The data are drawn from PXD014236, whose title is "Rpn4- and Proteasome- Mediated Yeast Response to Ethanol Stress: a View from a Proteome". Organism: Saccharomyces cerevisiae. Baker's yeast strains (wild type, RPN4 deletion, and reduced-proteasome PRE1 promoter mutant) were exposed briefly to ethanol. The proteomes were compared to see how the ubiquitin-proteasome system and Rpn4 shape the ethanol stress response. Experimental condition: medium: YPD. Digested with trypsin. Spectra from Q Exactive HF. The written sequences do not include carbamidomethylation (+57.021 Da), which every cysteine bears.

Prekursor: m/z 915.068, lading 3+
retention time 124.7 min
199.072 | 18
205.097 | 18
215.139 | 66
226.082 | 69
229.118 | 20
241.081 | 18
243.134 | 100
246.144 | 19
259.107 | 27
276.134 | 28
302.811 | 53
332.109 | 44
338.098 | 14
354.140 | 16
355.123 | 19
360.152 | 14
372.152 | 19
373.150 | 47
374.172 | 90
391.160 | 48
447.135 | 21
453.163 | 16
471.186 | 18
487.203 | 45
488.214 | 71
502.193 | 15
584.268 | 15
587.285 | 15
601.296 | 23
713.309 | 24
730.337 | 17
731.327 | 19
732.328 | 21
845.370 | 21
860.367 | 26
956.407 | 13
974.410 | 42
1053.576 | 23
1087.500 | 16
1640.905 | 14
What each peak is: 243.134 -> b2+, 374.172 -> int PFE, 488.214 -> int PFEN, 215.139 -> a2+, 391.160 -> int FEN, 373.150 -> int FEN-H2O, 487.203 -> b4+, 332.109 -> int DTD, 974.410 -> b8+, 860.367 -> b7+, 713.309 -> b6-H2O+, 601.296 -> int PFENL, 447.135 -> int DTDD, 229.118 -> y2-NH3+, 246.144 -> y2+, 372.152 -> int QNE, 731.327 -> b6+, 730.337 -> int PFENLE, 1087.500 -> b9+, 354.140 -> int QNE-H2O, 956.407 -> b8-H2O+
Sequence: IEEDPFENLEDTDDLFQNEFGIN, 90%
Modifications: none; Formula: C120H171N27O47; Share of listed intensity explained: 64%; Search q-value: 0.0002; Protein match: Hexokinase-2 (HXK2, P04807); Taxon: Saccharomyces cerevisiae; Precursor neutral mass: 2742.182 Da